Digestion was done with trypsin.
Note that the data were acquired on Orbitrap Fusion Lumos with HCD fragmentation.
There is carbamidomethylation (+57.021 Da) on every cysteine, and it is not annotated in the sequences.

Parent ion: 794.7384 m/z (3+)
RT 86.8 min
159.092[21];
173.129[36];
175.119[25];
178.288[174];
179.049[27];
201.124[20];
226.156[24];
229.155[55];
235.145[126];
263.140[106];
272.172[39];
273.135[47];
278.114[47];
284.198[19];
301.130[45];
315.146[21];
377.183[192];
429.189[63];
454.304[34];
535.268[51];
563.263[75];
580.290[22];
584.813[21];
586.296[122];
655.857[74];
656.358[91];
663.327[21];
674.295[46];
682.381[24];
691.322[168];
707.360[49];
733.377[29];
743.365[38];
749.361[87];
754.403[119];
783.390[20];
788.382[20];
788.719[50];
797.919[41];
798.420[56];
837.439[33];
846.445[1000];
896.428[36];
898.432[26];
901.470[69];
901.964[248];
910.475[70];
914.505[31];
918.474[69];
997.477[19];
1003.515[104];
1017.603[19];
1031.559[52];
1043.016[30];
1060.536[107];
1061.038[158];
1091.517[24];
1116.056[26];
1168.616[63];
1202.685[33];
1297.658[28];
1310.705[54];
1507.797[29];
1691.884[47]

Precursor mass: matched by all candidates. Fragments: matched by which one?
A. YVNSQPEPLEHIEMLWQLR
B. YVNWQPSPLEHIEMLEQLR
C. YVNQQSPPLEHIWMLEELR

Which one? B, YVNWQPSPLEHIEMLEQLR. b and y ions with a match: 5 for A, 19 for B and 5 for C.

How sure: 0.99
Marked peaks:
175.119: y1
918.474: y7
1031.559: y8
1168.616: y9
584.813: y9++
1297.658: y10
1507.797: y12
754.403: y12++
797.919: y13++
1691.884: y14
846.445: y14++
910.475: y15++
1003.515: y16++
1060.536: y17++
707.360: y17+++
263.140: b2
377.183: b3
563.263: b4
691.322: b5
788.382: b6
837.439: y14-H2O++
901.470: y15-H2O++
901.964: y15-NH3++
674.295: b5-NH3
235.145: a2
535.268: a4
663.327: a5
273.135: int NW-CO
301.130: int NW
315.146: int WQ
429.189: int NWQ
159.092: Imm-W
798.420: y13++ M+1
1061.038: y17++ M+1